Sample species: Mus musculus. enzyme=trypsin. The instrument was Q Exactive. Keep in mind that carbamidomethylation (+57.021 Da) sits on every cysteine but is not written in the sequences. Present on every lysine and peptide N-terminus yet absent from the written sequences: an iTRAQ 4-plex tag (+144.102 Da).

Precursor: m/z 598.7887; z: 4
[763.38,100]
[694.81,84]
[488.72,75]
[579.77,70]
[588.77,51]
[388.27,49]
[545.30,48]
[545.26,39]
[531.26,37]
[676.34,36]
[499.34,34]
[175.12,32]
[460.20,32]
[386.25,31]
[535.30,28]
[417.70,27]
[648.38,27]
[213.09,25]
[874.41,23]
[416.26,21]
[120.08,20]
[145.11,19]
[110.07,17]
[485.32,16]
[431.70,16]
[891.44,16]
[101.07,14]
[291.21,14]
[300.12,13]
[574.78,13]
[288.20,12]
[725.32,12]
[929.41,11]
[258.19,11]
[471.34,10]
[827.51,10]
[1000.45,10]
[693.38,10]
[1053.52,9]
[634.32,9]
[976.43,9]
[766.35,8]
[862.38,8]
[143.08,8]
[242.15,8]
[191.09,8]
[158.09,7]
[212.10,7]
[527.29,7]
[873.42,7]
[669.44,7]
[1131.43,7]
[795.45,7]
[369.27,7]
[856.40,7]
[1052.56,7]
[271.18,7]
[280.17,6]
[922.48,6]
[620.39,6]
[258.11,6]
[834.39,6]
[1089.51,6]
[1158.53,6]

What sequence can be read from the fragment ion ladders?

Neutral mass 2391.126 Da (precursor m/z 598.7887, 4+).

Take water plus a proton (19.018) as the start and read the y series from the C-terminus:
y1 175.12: +156.10 = R
y2 288.20: +113.08 = L/I
y3 416.26: +128.06 = Q
y4 545.30: +129.04 = E
y5 676.34: +131.04 = M
y6 763.38: +87.04 = S
y7 891.44: +128.06 = Q
From the last y ion to the intact peptide (MH+): 1500.69 = a gap of unknown composition

b ions in order from the N-terminus, measured from a proton (1.007):
b1 258.19: +257.18 = L/I with the terminal +144.10
b? 725.32: +467.13 = a gap of unknown composition
b? 862.38: +137.06 = H
b? 976.43: +114.05 = maybe N, or G + G
b? 1089.51: +113.08 = L/I

Between the cleavages of b 1089.51 and y 891.44, by the precursor mass: 412.19 = a gap of unknown composition

Putting the steps together: L<467.13>H<114.05>L<412.19>QSMEQLR. This is not a full sequence. Leu and Ile weigh the same, so both are written L.

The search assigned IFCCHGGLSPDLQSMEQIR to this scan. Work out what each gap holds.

FC(+57.02)C(+57.02) accounts for the 467.13 gap (calc. 467.130).
GG accounts for the 114.05 gap (calc. 114.043).
SPDL accounts for the 412.19 gap (calc. 412.196).
Total: 2391.126 Da calculated, 2391.126 Da from the precursor.

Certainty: 99%
Assigned peaks: y6 763.38, b11^2 694.81, b7^2 488.72, b9-H2O^2 579.77, b9^2 588.77, y4 545.30, b8^2 545.26, y5 676.34, y1 175.12, b6^2 460.20, internal PD 213.09, y7-NH3 874.41, y3 416.26, imm(F) 120.08, cleaved tag 145.11, imm(H) 110.07, b5^2 431.70, y7 891.44, imm(Q) 101.07, internal SPD 300.12, y2 288.20, b4 725.32, b1 258.19, b7 976.43, b5 862.38, internal LQ 242.15, y1-NH3 158.09, y4-H2O 527.29, y7-H2O 873.42, y2-NH3 271.18, internal EQ 258.11, a5 834.39, b8 1089.51, b9-H2O 1158.53